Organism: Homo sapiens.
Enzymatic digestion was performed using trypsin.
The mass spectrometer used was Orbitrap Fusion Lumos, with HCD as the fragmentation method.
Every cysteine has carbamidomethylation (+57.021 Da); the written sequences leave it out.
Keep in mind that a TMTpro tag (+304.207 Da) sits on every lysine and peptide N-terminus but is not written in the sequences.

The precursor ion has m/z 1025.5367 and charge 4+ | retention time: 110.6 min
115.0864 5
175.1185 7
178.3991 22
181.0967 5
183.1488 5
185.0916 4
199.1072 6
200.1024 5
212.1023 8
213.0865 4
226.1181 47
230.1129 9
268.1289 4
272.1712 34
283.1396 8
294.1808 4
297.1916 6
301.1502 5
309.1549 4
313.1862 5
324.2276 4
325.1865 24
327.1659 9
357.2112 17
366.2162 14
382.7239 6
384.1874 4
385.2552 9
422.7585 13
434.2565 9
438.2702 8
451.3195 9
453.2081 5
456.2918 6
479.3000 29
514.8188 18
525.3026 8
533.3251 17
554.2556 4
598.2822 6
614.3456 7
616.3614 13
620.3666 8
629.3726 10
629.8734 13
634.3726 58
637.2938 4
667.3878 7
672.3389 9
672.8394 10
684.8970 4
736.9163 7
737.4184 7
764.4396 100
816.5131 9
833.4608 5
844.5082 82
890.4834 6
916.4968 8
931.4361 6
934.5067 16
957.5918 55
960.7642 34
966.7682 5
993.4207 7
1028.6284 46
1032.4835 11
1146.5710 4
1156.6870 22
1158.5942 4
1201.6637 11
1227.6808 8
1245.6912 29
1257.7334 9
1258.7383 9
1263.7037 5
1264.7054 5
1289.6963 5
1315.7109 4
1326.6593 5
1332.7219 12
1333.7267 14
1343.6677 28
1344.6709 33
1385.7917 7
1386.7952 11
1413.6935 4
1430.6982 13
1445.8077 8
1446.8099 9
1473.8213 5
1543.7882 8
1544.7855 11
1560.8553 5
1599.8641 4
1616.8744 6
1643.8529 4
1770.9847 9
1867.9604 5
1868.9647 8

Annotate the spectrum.
175.1185: y1
181.0967: int(TP-H2O)
185.0916: int(SP)
199.1072: int(TP)
200.1024: int(AQ)
212.1023: int(PN)
226.1181: int(PQ)
230.1129: int(QT)
272.1712: y2
283.1396: int(GPQ)
301.1502: int(AQT)
309.1549: int(PPN)
313.1862: int(LAQ)
324.2276: int(PIL)
325.1865: int(PQV)
327.1659: int(PQT)
382.7239: y7 2+
384.1874: int(GPQT)
385.2552: y3
434.2565: b1
438.2702: int(PQVL)
456.2918: y4
525.3026: int(PQVLS)
533.3251: b2
616.3614: b3-H2O
634.3726: b3
667.3878: y6
672.3389: y12 2+
672.8394: y12 2+ isotope
764.4396: y7
816.5131: a5
833.4608: y8-H3PO4
844.5082: b5
931.4361: y8
934.5067: y9-H3PO4
957.5918: b6
1028.6284: b7
1032.4835: y9
1156.6870: b8
1245.6912: y12-H3PO4
1257.7334: b9
1258.7383: b9 isotope
1332.7219: y13-H3PO4
1333.7267: y13-H3PO4 isotope
1343.6677: y12
1344.6709: y12 isotope
1385.7917: b10
1386.7952: b10 isotope
1430.6982: y13
1445.8077: y14-H3PO4
1446.8099: y14-H3PO4 isotope
1543.7882: y14
1544.7855: y14 isotope
1599.8641: b13-NH3
1616.8744: b13
1867.9604: y17
1868.9647: y17 isotope

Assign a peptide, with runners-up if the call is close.
- EVTPILAQTQSSGPQTSTTPQVLSPTITS[Phospho]PPNALPR (high, 98%)

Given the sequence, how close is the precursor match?
The theoretical value, m/z 1025.5375, yields a relative error of -0.8 ppm.